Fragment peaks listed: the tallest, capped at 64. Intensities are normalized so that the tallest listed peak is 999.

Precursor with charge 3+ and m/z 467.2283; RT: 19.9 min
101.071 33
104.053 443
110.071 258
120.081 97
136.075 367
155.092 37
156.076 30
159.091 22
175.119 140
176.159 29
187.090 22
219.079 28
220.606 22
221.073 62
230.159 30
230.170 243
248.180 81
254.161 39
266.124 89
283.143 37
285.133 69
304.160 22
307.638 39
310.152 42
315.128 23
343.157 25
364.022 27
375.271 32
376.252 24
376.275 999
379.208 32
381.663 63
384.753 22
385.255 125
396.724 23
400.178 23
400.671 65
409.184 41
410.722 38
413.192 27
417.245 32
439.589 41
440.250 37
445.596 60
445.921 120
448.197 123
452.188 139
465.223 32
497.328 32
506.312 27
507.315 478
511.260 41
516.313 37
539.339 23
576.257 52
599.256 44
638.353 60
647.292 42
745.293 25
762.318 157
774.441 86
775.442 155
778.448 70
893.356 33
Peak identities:
- y1+, 376.275
- y2+, 507.315
- y2++, 254.161
- y3+, 638.353
- b3+, 448.197
- b4+, 576.257
- b5+, 647.292
- b6+, 762.318
- b6++, 381.663
- b7+, 893.356
- b6-NH3+, 745.293
- a2+, 283.143
- internal HQ, 266.124
- internal FH, 285.133
- internal QAD, 315.128
- internal FHQ, 413.192
- internal HQAD, 452.188
- Q immonium, 101.071
- M immonium, 104.053
- H immonium, 110.071
- F immonium, 120.081
- Y immonium, 136.075
- intact tag, 230.170
Proposed sequence: YFHQADMMK[+229.1629]
Assignment confidence: 0.99
Calculated mass: 1398.6627 Da
Intensity explained: 67%
Bond coverage: 6 of 8
Protein match: Small ribosomal subunit protein uS4 (rpsD, A0A6P1ZCP6)
Location: 77-85
Order not shown by the fragments: Y1-H3

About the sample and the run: Material from Oceanidesulfovibrio marinus was analysed. Conditions of this sample: run type: fraction series; strain: CS1; material: cells. The peptides result from digestion with trypsin. Measured on Q Exactive Plus (HCD).